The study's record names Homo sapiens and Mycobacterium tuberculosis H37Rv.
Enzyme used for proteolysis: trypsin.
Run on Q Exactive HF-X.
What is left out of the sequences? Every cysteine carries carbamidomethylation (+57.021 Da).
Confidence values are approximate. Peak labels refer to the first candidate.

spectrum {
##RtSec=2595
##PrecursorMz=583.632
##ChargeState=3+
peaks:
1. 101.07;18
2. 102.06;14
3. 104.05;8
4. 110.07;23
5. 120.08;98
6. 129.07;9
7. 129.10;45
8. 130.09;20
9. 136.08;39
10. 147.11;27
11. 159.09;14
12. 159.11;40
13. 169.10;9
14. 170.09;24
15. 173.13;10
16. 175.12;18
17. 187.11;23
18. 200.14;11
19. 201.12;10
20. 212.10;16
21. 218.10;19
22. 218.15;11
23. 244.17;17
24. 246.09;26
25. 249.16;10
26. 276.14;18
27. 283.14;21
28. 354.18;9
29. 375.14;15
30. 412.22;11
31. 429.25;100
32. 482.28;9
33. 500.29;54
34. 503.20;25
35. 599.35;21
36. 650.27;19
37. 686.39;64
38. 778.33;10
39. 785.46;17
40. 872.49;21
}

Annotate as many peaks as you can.
147.11 = y1; 218.15 = y2; 429.25 = y4; 500.29 = y5; 599.35 = y6; 686.39 = y7; 785.46 = y8; 872.49 = y9; 246.09 = b2; 375.14 = b3; 503.20 = b4; 650.27 = b5; 778.33 = b6; 129.10 = y1-H2O; 130.09 = y1-NH3; 200.14 = y2-H2O; 201.12 = y2-NH3; 412.22 = y4-NH3; 218.10 = a2; 159.11 = int. VS-CO; 169.10 = int. AP; 187.11 = int. VS; 212.10 = int. PN; 276.14 = int. QF; 283.14 = int. APN; 354.18 = int. APNA; 101.07 = immonium Q; 102.06 = immonium E; 104.05 = immonium M; 120.08 = immonium F

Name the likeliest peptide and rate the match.
1. NMEQFQVSVSVAPNAK (prob. 99%)

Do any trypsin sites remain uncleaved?
No missed cleavages.

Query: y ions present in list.
y1, y2, y4, y5, y6, y7, y8 and y9.

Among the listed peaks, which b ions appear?
b2, b3, b4, b5 and b6.